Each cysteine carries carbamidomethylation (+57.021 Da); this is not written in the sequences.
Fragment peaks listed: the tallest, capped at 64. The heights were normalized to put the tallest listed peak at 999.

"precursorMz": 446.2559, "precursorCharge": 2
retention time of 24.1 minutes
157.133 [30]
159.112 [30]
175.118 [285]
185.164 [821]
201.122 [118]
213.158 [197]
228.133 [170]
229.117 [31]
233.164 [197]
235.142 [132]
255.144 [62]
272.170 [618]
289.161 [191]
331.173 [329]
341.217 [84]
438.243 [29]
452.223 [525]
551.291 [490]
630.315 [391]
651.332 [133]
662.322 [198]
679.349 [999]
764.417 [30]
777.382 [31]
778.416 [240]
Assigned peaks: 175.118 is y1, 289.161 is y3, 452.223 is y4, 551.291 is y5, 679.349 is y6, 778.416 is y7, 213.158 is b2, 341.217 is b3, 662.322 is y6-NH3, 185.164 is a2, 228.133 is VQ internal
Shortlist: {"IVQVYGGR": 0.99}
Mods: none
Calculated monoisotopic mass: 890.4974 Da
Precursor mass error: -0.2 ppm
Intensity explained: 66%
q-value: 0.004
Order taken from the database: none

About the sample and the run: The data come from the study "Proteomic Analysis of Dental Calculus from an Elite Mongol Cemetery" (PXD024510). Experimental condition: organism: Homo sapiens; material: dental calculus (archaeological); extract: SP3 protein extraction, trypsin digest. The protein sample was treated with trypsin for digestion. Acquisition instrument: Q Exactive.